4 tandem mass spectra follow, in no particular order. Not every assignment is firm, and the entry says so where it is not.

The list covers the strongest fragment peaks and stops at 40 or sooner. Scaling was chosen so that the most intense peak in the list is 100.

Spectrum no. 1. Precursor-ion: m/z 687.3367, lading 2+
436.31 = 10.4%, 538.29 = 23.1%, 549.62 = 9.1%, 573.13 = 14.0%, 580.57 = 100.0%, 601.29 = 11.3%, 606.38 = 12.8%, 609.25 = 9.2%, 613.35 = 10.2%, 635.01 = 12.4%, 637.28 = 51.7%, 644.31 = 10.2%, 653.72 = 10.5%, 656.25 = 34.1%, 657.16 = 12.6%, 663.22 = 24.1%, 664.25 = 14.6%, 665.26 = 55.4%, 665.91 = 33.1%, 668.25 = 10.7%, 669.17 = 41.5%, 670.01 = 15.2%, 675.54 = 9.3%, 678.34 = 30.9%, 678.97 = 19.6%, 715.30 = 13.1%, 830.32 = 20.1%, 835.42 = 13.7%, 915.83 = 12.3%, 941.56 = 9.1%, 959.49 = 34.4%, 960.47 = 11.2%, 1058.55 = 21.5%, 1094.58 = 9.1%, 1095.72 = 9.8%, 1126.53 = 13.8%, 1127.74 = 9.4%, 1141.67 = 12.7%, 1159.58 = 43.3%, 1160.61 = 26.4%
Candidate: no confident match

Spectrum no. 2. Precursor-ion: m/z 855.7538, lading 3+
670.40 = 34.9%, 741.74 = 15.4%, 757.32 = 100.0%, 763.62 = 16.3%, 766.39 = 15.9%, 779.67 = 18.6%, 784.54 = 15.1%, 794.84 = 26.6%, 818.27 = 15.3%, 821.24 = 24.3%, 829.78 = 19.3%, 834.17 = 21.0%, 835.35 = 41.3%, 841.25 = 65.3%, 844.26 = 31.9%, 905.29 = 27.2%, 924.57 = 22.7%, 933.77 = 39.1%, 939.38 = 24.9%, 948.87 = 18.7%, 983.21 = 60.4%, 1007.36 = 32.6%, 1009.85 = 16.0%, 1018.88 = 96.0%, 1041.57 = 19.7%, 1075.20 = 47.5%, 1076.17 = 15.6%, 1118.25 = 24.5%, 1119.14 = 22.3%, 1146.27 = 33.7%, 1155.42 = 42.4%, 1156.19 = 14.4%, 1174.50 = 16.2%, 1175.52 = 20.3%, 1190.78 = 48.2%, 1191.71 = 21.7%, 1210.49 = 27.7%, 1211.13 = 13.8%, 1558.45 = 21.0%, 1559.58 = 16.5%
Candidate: NAAC(cam)LAVFGDSITTDHISPAGNIAK and a sodium ion in place of a proton (+21.982 Da), position not fixed by the fragments
How sure: 90%
Runners-up: none in contention
Peak identities: y7 670.40; y8 757.32; b15²⁺ 779.67; b17²⁺ 905.29; y18-H2O²⁺ 924.57; y18²⁺ 933.77; b18-H2O²⁺ 939.38; b18²⁺ 948.87; y19²⁺ 983.21; y10 1007.36; y20²⁺ 1018.88; b10 1041.57; y21²⁺ 1075.20; b22²⁺ 1118.25; y22²⁺ 1155.42; b23²⁺ 1174.50; y23²⁺ 1190.78; b24²⁺ 1210.49; b15 1558.45; b15 13C 1559.58

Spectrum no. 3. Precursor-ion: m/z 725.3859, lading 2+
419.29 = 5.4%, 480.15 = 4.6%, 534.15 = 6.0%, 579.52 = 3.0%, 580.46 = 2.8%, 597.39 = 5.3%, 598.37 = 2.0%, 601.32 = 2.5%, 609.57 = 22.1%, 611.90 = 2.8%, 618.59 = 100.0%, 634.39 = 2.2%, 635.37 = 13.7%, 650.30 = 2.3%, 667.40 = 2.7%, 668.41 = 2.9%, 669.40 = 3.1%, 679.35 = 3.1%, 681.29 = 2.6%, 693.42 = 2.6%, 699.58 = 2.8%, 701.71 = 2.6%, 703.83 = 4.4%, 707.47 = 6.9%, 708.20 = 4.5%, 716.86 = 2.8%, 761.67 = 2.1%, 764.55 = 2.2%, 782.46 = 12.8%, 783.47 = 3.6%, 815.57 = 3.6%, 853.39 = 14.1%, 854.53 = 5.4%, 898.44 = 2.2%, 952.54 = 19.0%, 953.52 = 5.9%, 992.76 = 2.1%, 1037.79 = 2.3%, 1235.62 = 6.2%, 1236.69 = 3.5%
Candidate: ITPSVVAFTDTE(me)R
How sure: 80%
Runners-up: none of these [20%]
Peak identities: y3 419.29; y4 534.15; b6-H2O 579.52; b6 597.39; b6 13C 598.37; y11-H2O²⁺ 609.57; y11²⁺ 618.59; y5 635.37; b7 668.41; y6 782.46; y6 13C 783.47; b8 815.57; y7 853.39; y7 13C 854.53; y8 952.54; y8 13C 953.52; y11 1235.62; y11 13C 1236.69

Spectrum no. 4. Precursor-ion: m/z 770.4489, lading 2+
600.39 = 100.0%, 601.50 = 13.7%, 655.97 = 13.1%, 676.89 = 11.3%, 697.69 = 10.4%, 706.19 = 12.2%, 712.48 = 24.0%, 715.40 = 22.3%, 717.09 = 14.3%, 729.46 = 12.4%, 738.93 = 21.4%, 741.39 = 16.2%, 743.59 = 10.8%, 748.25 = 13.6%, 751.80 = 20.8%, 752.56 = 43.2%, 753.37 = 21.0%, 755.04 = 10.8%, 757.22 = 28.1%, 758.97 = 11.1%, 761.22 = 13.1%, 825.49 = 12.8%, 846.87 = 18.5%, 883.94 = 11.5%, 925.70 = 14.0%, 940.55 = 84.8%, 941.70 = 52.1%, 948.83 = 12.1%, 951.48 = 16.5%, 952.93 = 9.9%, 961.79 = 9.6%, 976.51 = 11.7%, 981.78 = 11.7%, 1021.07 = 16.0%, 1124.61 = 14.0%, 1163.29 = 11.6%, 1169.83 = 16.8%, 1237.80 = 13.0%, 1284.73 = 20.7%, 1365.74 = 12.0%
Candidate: VRN(deam)VLLEDALLQR
How sure: 98%
Runners-up: none in contention
Mods: deamidation on N3
Explained intensity: 45%
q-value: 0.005
Peak identities: y5 600.39; y5 13C 601.50; y6 715.40; b7 825.49; b8 940.55; b8 13C 941.70; b10 1124.61; y10 1169.83; b11 1237.80; y11 1284.73; b12 1365.74

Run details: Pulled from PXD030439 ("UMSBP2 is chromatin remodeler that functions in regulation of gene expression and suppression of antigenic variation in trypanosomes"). The sample was taken from Trypanosoma brucei. The protein sample was treated with trypsin for digestion. Measured on LTQ Orbitrap (CID). The fragment scans are low resolution (about ±0.5 m/z).